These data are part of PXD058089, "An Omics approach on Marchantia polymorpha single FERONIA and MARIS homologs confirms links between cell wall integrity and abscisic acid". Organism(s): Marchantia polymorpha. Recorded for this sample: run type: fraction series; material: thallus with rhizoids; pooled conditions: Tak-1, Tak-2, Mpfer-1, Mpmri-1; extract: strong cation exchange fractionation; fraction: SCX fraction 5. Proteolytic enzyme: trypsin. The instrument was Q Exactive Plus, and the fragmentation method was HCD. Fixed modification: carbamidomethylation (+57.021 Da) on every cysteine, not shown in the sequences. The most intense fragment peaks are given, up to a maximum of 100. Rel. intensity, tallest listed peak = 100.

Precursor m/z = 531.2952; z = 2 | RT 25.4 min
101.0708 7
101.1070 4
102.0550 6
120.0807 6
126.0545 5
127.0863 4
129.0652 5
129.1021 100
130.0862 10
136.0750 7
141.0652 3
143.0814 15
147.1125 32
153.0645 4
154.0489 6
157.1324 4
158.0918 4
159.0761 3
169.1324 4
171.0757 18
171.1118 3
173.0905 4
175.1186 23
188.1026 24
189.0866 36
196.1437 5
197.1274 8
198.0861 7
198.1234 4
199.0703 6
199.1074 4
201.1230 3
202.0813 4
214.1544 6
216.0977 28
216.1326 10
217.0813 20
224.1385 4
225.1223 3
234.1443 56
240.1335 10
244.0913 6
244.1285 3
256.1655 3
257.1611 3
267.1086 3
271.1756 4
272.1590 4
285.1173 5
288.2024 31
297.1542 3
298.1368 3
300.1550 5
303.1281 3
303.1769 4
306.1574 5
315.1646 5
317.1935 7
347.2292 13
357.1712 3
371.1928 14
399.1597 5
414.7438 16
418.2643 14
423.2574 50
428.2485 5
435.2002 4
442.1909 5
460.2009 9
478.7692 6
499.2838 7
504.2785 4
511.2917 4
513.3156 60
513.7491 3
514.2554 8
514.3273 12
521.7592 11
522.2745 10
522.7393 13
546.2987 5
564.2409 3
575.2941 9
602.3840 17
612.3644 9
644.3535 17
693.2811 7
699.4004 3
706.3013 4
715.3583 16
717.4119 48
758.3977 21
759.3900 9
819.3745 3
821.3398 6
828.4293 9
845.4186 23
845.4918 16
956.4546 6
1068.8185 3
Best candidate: SEKDALAISK (confidence 0.99)
Elemental formula: C45H80N12O17; Theoretical neutral mass: 1060.5764 Da; Precursor error: -0.6 ppm; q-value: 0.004; Protein match: Carbamoyl phosphate synthase arginine-specific large chain, chloroplastic (AXG93_1587s1090, A0A176WNZ6); Residues: 824-833; Protein's organism: Marchantia polymorpha; Order taken from the database: S1-E2, A5-L6
Explained peaks: 101.1070: imm(K), 102.0550: imm(E), 129.1021: y1-18, 130.0862: y1-17, 147.1125: y1, 189.0866: a2, 199.0703: b2-18, 216.1326: y2-18, 217.0813: b2, 234.1443: y2, 256.1655: ALA internal, 272.1590: AIS internal, 300.1550: DAL internal, 315.1646: KDA internal, 347.2292: y3, 371.1928: DALA internal, 414.7438: y8-17^2+, 418.2643: y4, 423.2574: y8^2+, 428.2485: KDAL internal, 442.1909: b4-18, 460.2009: b4, 478.7692: y9-18^2+, 514.3273: y5-17, 602.3840: y6, 699.4004: y7-18, 715.3583: b7, 717.4119: y7
Probably co-isolated: QLQEEEMR [z=2] - 175.1186: y1, 306.1574: y2, 435.2002: y3, 564.2409: y4, 693.2811: y5, 821.3398: y6